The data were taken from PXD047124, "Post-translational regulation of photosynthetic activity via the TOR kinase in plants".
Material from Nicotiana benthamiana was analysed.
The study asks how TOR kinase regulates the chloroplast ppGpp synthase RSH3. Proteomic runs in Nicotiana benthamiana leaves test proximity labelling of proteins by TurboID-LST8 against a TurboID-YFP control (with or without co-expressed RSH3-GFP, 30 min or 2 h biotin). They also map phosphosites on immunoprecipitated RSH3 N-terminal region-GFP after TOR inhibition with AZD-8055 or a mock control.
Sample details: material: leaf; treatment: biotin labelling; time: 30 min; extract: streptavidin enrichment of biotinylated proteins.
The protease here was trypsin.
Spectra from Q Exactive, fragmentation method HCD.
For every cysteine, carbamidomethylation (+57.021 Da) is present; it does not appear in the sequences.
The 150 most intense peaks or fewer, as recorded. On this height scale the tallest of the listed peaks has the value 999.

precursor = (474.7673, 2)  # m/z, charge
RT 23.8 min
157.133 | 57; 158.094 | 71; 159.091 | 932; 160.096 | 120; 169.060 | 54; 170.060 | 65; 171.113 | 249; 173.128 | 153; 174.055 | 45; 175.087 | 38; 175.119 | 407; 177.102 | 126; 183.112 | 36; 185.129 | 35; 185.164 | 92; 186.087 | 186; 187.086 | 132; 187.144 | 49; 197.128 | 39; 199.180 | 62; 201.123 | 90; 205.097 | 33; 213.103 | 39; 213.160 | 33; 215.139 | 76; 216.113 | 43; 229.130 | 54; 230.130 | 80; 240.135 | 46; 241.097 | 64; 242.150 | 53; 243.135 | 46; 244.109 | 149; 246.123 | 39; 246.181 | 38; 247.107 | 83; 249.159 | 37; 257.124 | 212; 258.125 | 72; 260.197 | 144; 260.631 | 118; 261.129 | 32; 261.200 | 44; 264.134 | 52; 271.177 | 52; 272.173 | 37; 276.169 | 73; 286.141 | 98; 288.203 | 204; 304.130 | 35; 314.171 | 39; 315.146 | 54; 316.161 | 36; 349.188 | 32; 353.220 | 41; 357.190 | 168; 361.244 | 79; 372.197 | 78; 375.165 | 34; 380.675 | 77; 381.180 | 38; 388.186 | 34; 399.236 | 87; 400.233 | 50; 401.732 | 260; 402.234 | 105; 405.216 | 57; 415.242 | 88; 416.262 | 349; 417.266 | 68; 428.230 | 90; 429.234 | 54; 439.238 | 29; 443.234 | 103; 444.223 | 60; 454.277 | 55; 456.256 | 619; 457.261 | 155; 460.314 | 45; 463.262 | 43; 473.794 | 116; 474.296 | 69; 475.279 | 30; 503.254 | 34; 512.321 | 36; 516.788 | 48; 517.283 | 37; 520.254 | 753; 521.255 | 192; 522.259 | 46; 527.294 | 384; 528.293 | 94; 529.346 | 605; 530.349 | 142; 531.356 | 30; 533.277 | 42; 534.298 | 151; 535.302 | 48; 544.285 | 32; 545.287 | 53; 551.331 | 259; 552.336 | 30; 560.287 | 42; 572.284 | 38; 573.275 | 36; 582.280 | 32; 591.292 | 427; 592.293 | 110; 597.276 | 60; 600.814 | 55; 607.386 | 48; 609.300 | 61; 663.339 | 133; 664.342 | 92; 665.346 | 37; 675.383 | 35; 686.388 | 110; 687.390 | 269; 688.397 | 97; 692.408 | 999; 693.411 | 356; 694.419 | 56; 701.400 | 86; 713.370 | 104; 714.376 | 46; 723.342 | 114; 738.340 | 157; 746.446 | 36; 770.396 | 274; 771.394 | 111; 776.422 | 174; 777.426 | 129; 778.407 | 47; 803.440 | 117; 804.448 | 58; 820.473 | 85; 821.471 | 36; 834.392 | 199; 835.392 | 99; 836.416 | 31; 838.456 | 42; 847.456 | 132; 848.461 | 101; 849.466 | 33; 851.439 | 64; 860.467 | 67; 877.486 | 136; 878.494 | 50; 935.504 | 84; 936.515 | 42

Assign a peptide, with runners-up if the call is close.
1. AGQYLQLR (confidence 0.99)

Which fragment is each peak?
y1-NH3 (158.094), y1 (175.119), a3 (229.130), b3 (257.124), b3 iso1 (258.125), y2-NH3 (271.177), y2 (288.203), y3-NH3 (399.236), int. QYL (405.216), y3 (416.262), y3 iso1 (417.266), y4-NH3 (512.321), y4 (529.346), y4 iso1 (530.349), y4 iso2 (531.356), b5 (533.277), y5-NH3 (675.383), y5 (692.408), y5 iso1 (693.411), y5 iso2 (694.419), y6-NH3 (803.440), y6-NH3 iso1 (804.448), y6 (820.473), y6 iso1 (821.471), y7-NH3 (860.467), y7 (877.486), y7 iso1 (878.494)
Looks chimeric with: LGWAPTM[Oxidation]R [z=2] - b2 (171.113), b3 (357.190), b4 (428.230), y4 (520.254), y5 (591.292), y7 (834.392)